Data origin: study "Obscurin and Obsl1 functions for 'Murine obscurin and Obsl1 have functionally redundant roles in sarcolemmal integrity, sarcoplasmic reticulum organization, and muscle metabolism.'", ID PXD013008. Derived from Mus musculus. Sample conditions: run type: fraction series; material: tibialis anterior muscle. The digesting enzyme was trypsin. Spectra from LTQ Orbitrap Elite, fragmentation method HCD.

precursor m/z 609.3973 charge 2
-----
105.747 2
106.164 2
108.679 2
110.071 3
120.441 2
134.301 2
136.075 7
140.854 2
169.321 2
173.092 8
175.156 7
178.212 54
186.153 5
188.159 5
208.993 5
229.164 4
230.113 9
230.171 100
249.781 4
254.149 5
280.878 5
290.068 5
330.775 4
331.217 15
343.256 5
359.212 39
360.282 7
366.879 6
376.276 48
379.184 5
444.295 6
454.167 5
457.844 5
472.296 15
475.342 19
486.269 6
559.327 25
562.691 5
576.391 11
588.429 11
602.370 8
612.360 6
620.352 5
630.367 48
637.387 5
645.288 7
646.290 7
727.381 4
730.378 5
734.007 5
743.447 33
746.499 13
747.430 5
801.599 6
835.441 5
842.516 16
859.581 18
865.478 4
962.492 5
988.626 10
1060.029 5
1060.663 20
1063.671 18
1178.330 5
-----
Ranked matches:
1. [+229.1629]-ELSALVK[+229.1629], probability 0.99
Modifications: a TMT 6/10/11-plex tag on the N-terminus and a TMT 6/10/11-plex tag on K7
Bond coverage: 6 of 6
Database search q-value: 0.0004
Species: Mus musculus
Measured neutral mass: 1216.780 Da
Annotated peaks: 230.171 cleaved tag, 331.217 a1, 359.212 b1, 376.276 y1, 444.295 a2, 472.296 b2, 475.342 y2, 559.327 b3, 588.429 y3, 602.370 a4, 612.360 b4-H2O, 630.367 b4, 743.447 b5, 746.499 y5, 842.516 b6, 859.581 y6